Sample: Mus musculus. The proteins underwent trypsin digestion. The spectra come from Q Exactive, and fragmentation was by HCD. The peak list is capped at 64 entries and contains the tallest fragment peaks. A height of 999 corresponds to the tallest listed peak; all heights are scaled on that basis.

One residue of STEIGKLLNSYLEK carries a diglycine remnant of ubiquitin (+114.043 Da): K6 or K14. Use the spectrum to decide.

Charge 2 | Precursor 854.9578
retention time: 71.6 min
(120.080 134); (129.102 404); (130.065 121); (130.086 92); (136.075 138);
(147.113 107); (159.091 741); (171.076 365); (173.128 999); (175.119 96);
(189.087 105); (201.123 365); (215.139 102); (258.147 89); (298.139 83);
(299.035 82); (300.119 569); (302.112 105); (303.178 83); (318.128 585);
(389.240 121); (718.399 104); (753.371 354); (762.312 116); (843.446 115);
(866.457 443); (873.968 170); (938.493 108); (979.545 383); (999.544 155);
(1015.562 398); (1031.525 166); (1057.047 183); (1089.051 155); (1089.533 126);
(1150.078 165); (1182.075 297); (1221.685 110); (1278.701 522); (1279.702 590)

So it is K6: STEIGK(+114.04)LLNSYLEK. A fit to y3 at 389.240, y7 at 866.457 and y8 at 979.545 is obtained with K6 and not with K14.

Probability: 99%
Assigned peaks: 147.11 = y1, 389.24 = y3, 753.37 = y6, 866.46 = y7, 979.55 = y8, 1221.69 = y9, 1278.70 = y10, 189.09 = b2, 318.13 = b3, 843.45 = b7, 129.10 = y1-18, 130.09 = y1-17, 258.15 = y2-18, 171.08 = b2-18, 300.12 = b3-18, 136.08 = Imm-Y, 1279.70 = y10 iso1